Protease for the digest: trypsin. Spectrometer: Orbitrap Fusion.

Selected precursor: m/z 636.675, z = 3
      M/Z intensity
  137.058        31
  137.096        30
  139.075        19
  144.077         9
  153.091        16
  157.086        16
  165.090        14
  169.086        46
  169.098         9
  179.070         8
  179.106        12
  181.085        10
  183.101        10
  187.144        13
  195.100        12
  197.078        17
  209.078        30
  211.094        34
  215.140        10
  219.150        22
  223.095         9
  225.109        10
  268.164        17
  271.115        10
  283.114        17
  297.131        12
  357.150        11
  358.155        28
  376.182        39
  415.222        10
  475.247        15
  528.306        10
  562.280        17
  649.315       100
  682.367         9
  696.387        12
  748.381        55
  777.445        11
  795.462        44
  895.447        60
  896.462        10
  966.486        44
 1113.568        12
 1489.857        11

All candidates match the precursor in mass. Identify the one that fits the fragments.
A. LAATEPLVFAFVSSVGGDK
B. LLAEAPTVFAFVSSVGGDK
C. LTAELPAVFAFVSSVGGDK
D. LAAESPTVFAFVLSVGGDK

Option C: LTAELPAVFAFVSSVGGDK. The b and y ions that match come to 10 for A, 10 for B, 13 for C and 3 for D.

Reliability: very high, 99%
Matched peaks: 169.098: PA internal, 187.144: a2, 215.140: b2, 268.164: b3-H2O, 376.182: y4, 415.222: b4, 475.247: y5, 528.306: b5, 562.280: y6, 649.315: y7, 696.387: b7, 748.381: y8, 777.445: b8-H2O, 795.462: b8, 895.447: y9, 966.486: y10, 1113.568: y11